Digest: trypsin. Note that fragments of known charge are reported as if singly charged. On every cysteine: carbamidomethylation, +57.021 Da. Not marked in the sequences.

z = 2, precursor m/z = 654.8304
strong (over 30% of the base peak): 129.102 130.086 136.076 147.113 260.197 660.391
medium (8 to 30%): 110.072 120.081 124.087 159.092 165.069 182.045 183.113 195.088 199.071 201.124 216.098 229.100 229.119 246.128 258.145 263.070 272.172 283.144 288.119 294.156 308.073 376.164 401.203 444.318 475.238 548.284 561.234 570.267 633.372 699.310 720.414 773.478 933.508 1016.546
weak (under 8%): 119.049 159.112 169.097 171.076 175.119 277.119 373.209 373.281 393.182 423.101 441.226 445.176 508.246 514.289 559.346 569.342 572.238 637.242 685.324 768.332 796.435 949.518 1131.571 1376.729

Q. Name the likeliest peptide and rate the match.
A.
1. LDM[Oxidation]CITDAIIK - 99%

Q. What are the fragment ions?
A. y1 = 147.113, y6 = 660.391, y2 = 260.197, y1-H2O = 129.102, y1-NH3 = 130.086, y8 = 933.508, int. ITDA = 401.203, y7 = 773.478, y4 = 444.318, b2 = 229.119, int. TDA = 288.119, a2 = 201.124, y9-CH4SO = 1016.546, y5 = 559.346, y3 = 373.281, y10-CH4SO = 1131.571, int. DM[Oxidation]C = 423.101

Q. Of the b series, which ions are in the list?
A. b2.

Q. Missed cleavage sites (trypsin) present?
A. Missed sites: 0.